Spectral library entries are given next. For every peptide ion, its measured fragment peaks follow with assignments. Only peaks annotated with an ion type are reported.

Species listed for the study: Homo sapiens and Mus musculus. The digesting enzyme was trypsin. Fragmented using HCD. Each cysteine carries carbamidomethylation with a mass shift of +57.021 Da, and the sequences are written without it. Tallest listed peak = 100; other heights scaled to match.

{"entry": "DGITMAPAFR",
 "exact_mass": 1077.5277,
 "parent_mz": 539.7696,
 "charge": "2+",
 "msms": [[120.08,25,"immonium F"],[173.06,6,"b2"],[175.12,14,"y1"],[197.13,4,"internal IT-H2O"],[205.10,8,"internal TM-CO"],[215.14,7,"internal IT"],[233.09,6,"internal TM"],[240.13,4,"internal APA"],[258.14,8,"a3"],[286.14,8,"b3"],[369.18,10,"b4-H2O"],[387.19,8,"b4"],[473.25,9,"y4-NH3"],[490.28,34,"y4"],[561.31,37,"y5"],[692.35,38,"y6"],[793.40,100,"y7"]]}
Estimated probability: 0.99

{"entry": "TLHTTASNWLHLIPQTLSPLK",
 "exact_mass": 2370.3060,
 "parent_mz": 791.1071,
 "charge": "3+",
 "msms": [[110.07,70,"immonium H"],[129.10,8,"y1-H2O"],[147.11,13,"y1"],[159.09,12,"immonium W"],[187.14,18,"a2"],[239.11,8,"internal HT"],[251.15,8,"internal LH"],[352.20,27,"b3"],[357.25,21,"y3"],[444.28,11,"y4"],[453.25,6,"b4"],[622.81,9,"b11-H2O++"],[623.88,14,"y11++"],[631.82,30,"b11++"],[679.35,8,"b12-H2O++"],[688.36,26,"b12++"],[719.73,45,"y19+++"],[744.90,12,"b13++"],[785.11,15,"precursor-H2O+++"],[826.41,7,"b8"],[883.52,100,"y8"],[909.52,9,"y16++"],[960.04,24,"y17++"],[996.61,35,"y9"],[1010.56,45,"y18++"],[1012.48,14,"b9"],[1079.09,14,"y19++"],[1109.69,28,"y10"],[1125.57,18,"b10"],[1246.75,25,"y11"],[1488.79,11,"b13"]]}
Estimated probability: 0.99

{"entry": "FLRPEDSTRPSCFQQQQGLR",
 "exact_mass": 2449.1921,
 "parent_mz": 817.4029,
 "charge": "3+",
 "msms": [[120.08,12,"immonium F"],[175.12,25,"y1"],[233.17,13,"a2"],[261.16,8,"b2"],[400.23,6,"b3-NH3"],[417.26,27,"b3"],[551.79,24,"b9++"],[643.35,7,"b5"],[674.83,7,"y11++"],[678.66,9,"y17+++"],[758.38,50,"b6"],[797.38,7,"b13++"],[811.41,22,"precursor-H2O+++"],[811.73,37,"precursor-NH3+++"],[846.91,82,"y14++"],[861.41,9,"b14++"],[904.43,19,"y15++"],[989.47,12,"b16++"],[1004.53,6,"y8"],[1008.97,7,"y17-NH3++"],[1017.48,100,"y17++"],[1053.50,9,"b17++"],[1082.01,12,"b18++"],[1085.54,12,"b9-NH3"],[1087.02,14,"y18-NH3++"],[1138.55,11,"b19++"],[1139.04,20,"b19++ isotope"],[1348.64,22,"y11"]]}
Estimated probability: 0.99

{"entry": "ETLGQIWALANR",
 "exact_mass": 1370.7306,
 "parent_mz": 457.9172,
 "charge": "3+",
 "msms": [[158.09,10,"y1-NH3"],[159.09,100,"immonium W"],[175.12,15,"y1"],[186.09,22,"internal GQ"],[213.09,10,"b2-H2O"],[299.17,18,"internal LGQ"],[326.17,18,"b3-H2O"],[360.20,39,"y3"],[383.19,10,"b4-H2O"],[473.28,54,"y4"],[511.25,19,"b5-H2O"],[529.26,13,"b5"],[544.32,92,"y5"],[642.34,9,"b6"],[730.40,45,"y6"]]}
Estimated probability: 0.99

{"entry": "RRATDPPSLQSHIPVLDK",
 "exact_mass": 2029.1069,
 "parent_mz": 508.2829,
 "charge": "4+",
 "msms": [[110.07,30,"immonium H"],[129.10,15,"y1-H2O"],[130.09,11,"y1-NH3"],[147.11,15,"y1"],[262.14,7,"y2"],[300.66,100,"b5++"],[375.22,7,"y3"],[449.57,7,"b12+++"],[497.78,6,"b9++"],[571.34,25,"y5"],[573.31,19,"y16+++"],[596.32,7,"b11-H2O++"],[600.32,18,"b5"],[605.32,19,"b11++"],[667.38,6,"y12++"],[673.85,10,"b12++"],[715.90,21,"y13++"],[730.38,6,"b13++"]]}
Estimated probability: 0.99